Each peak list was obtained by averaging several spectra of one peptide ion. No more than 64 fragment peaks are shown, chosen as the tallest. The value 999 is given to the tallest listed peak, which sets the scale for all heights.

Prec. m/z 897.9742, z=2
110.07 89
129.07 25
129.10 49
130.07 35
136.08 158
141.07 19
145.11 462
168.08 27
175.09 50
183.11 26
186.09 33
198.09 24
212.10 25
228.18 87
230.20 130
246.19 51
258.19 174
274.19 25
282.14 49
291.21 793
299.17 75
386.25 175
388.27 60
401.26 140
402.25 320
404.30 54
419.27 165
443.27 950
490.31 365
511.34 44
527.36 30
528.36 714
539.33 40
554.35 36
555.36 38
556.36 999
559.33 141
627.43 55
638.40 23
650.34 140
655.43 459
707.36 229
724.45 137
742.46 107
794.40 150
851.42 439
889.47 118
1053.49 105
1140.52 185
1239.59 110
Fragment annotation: 291.21 y1+ +K[+144.1021]; 419.27 y2+ +Q; 490.31 y3+ +A; 650.34 y4+ +C[+57.0215]; 707.36 y5+ +G; 794.40 y6+ +S; 851.42 y7+ +G; 1053.49 y8+ +W[+15.9949]; 1140.52 y9+ +S; 1239.59 y10+ +V; 258.19 b1+ +[+144.1021]-L; 386.25 b2+ +Q; 443.27 b3+ +G; 556.36 b4+ +I; 655.43 b5+ +V; 742.46 b6+ +S; 274.19 y1-NH3+; 401.26 y2-H2O+; 402.25 y2-NH3+; 539.33 b4-NH3+; 638.40 b5-NH3+; 724.45 b6-H2O+; 230.20 a1+; 528.36 a4+; 627.43 a5+; 889.47 prec-NH3++; 186.09 int. QG; 299.17 int. QGI; 145.11 cleaved tag
Suggested sequence: [+144.1021]-LQGIVSW[+15.9949]GSGC[+57.0215]AQK[+144.1021], 0.99
Modified residues: an iTRAQ 4-plex tag on the N-terminus, oxidation on W7, carbamidomethylation on C11 and an iTRAQ 4-plex tag on K14
Molecular formula: C72[13C]6H127N21[15N]2O23S
Calculated monoisotopic mass: 1793.9338 Da
Residues the ladder does not order: none

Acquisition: Organism(s): Plasmodium falciparum. Peptides were fragmented with HCD.